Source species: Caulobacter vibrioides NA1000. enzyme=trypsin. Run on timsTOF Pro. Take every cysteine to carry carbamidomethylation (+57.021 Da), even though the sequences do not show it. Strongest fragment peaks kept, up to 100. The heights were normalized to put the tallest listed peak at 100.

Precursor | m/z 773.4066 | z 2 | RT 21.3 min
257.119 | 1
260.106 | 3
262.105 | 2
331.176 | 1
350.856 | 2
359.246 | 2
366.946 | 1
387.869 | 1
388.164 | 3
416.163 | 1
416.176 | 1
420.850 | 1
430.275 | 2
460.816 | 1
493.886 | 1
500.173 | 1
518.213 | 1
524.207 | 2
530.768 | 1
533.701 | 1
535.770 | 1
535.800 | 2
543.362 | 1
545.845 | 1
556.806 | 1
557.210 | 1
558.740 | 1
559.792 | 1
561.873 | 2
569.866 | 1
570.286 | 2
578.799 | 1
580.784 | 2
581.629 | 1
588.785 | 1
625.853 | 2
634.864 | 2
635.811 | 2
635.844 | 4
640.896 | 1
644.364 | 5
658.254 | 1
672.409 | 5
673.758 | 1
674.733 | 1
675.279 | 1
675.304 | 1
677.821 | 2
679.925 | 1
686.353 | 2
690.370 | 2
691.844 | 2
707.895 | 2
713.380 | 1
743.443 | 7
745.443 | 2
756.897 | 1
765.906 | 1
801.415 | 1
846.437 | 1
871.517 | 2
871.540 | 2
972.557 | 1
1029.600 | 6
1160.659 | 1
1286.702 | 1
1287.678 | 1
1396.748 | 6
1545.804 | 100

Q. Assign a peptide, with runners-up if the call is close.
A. MQQEGTKAEIAAIR - 99%

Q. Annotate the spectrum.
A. {"b2": 260.106, "y3": 359.246, "b3": 388.164, "QEGT internal": 416.176, "y4": 430.275, "b4-NH3": 500.173, "y5": 543.362, "b5-NH3": 557.210, "y12-H2O^2": 634.864, "b6-NH3": 658.254, "y6": 672.409, "b6": 675.279, "b13^2": 686.353, "y13^2": 707.895, "y7": 743.443, "y8": 871.540, "y10": 1029.600, "y12": 1286.702, "y13-H2O": 1396.748, "prec": 1545.804}